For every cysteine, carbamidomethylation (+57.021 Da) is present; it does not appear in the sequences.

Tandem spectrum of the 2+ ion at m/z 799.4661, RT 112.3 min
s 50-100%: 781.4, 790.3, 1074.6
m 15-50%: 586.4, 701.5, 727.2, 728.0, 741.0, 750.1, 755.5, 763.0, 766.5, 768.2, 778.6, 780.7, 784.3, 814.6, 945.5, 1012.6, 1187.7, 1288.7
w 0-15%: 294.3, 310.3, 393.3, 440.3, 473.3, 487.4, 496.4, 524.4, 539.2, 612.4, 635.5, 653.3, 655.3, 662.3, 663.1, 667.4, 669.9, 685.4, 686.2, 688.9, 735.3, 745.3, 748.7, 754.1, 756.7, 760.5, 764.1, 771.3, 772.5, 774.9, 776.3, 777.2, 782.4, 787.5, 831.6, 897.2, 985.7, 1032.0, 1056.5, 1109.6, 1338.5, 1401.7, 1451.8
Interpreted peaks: y4 (473.3); y5 +I (586.4); y6 +D (701.5); y7 +L (814.6); y8 +M (945.5); y9 +E (1074.6); y10 +I (1187.7); y11 +T (1288.7); y12 +L (1401.7); y13++ +P (750.1); b3 +VPL (310.3); b5 +TI (524.4); b6 +E (653.3); b7 +M (784.3); b9 +LD (1012.6); b13 (1451.8); y9-H2O (1056.5); b4-H2O (393.3); b6-H2O (635.5); b7-H2O (766.5); a5 (496.4); parent-H2O++ (790.3)
Peptide call: VPLTIEMLDINVLK, probability 99%
Modified residues: none | Matched intensity: 52% | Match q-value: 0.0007 | Protein match: Serine/threonine protein kinase KIN1 (KIN1, P13185) | Protein's organism: Saccharomyces cerevisiae | Order not fixed by the main ion series: N11-L13

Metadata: Material from Saccharomyces cerevisiae was analysed. Experimental condition: material: daughter cells; treatment: alpha-factor synchronization; time: one cell cycle after G1 release; fraction: fraction 4. Proteolysis: trypsin. Data were collected on LTQ Orbitrap. Fragments were measured at unit resolution, so match them within 0.5 m/z.